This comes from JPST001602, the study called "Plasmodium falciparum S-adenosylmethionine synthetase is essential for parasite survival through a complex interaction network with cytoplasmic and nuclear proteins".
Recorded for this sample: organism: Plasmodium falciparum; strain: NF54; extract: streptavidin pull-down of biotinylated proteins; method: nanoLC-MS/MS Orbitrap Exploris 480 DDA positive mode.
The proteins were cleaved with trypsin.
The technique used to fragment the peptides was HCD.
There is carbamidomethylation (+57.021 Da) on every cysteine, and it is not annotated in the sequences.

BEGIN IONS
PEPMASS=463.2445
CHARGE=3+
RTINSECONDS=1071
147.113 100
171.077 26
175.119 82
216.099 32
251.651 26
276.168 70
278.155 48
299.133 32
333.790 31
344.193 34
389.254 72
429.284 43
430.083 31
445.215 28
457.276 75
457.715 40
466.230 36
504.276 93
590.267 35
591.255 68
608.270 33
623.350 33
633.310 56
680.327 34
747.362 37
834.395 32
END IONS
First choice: KTNIPSNEDLTR, probability 99%
PTMs: none
Monoisotopic mass: 1386.7103 Da
Precursor mass error: +1.0 ppm
Explained intensity: 58%
Backbone bonds with an ion: 8 of 11
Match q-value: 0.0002
Observed mass: 1386.712 Da
Residues whose order the peaks leave open: K1-N3, N7-E8
Explained peaks:
m/z 504.276: y4
m/z 175.119: y1
m/z 457.276: b4
m/z 389.254: y3
m/z 276.168: y2
m/z 429.284: a4
m/z 457.715: y8-NH3 2+
m/z 747.362: y6
m/z 466.230: y8 2+
m/z 344.193: b3
m/z 623.350: b6-H2O
m/z 834.395: y7
m/z 299.133: internal PSN
m/z 216.099: internal TN